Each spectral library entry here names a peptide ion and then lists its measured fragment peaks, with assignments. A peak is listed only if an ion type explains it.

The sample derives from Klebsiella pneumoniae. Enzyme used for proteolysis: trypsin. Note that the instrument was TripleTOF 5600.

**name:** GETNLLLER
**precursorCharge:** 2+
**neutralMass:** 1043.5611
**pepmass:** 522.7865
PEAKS
86.095,44 (Imm-L/I)
159.077,56 (a2)
287.135,29 (y2-NH3)
304.161,39 (y2)
417.251,100 (y3)
643.429,78 (y5)
757.469,67 (y6)
858.516,61 (y7)
END
Estimated confidence: 99%

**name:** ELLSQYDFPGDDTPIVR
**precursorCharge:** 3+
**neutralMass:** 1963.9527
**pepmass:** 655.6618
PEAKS
274.183,15 (y2)
312.190,6 (TPI internal)
338.203,13 (b3-H2O)
385.133,30 (PGDD internal)
387.269,12 (y3)
425.239,8 (b4-H2O)
467.296,20 (y4-NH3)
484.324,79 (y4)
485.254,13 (y9^2)
486.185,7 (PGDDT internal)
494.188,11 (SQYD internal)
585.374,100 (y5)
682.398,7 (y6-H2O)
700.398,34 (y6)
815.432,20 (y7)
854.436,9 (y8-H2O)
872.459,93 (y8)
951.496,8 (y9-H2O)
969.514,62 (y9)
END
Estimated confidence: 99%

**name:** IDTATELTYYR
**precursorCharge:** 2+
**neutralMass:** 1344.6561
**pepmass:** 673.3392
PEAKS
86.096,85 (Imm-L/I)
158.091,33 (y1-NH3)
175.116,33 (y1)
215.138,33 (LT internal)
229.115,100 (b2)
312.154,46 (b3-H2O)
321.156,26 (y2-NH3)
484.237,20 (b5-H2O)
501.236,43 (y3)
584.272,21 (y4-H2O)
602.295,65 (y4)
715.386,78 (y5)
826.396,15 (y6-H2O)
844.425,72 (y6)
927.458,36 (y7-H2O)
945.474,85 (y7)
1016.502,41 (y8)
1117.552,33 (y9)
END
Estimated confidence: 99%